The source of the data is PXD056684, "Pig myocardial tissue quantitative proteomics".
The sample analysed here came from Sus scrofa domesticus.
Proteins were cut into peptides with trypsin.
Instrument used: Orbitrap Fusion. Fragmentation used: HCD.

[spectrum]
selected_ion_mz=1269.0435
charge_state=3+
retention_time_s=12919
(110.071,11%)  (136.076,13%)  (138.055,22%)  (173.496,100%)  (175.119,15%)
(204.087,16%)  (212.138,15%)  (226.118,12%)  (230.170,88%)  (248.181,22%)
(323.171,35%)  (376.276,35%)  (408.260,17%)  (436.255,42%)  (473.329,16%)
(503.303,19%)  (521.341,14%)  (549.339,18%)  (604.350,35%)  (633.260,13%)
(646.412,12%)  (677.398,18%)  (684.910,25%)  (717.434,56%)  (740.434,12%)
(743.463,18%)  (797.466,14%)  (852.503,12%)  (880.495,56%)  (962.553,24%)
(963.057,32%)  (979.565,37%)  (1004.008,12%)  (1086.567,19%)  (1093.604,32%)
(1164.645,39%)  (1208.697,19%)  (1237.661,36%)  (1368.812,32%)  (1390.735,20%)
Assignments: 230.170 [whole tag]; 880.495 [b6]; 717.434 [b5]; 436.255 [PPQI internal]; 1164.645 [b9]; 979.565 [b7]; 323.171 [PPQ internal]; 604.350 [b4]; 1368.812 [y11]; 1093.604 [b8]; 684.910 [y11++]; 1390.735 [b11]; 503.303 [b3]; 549.339 [PPQIL internal]; 677.398 [PPQILQ internal]; 175.119 [y1]; 136.076 [imm Y]; 852.503 [a6]
Candidate: (+229.16)-SSVTLYVNAPEPPQILQELQPVTVQSGK(+229.16)PAR - probable, 90%
Modified residues: a TMT 6/10/11-plex tag on the N-terminus and a TMT 6/10/11-plex tag on K28; Molecular formula: C165[13C]8H284N42[15N]2O51; Share of listed intensity explained: 55%; Cleavages seen: 10 of 30; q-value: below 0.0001; Residues whose order the peaks leave open: S1-V3, P10-E11, P12-Q20, P21-A30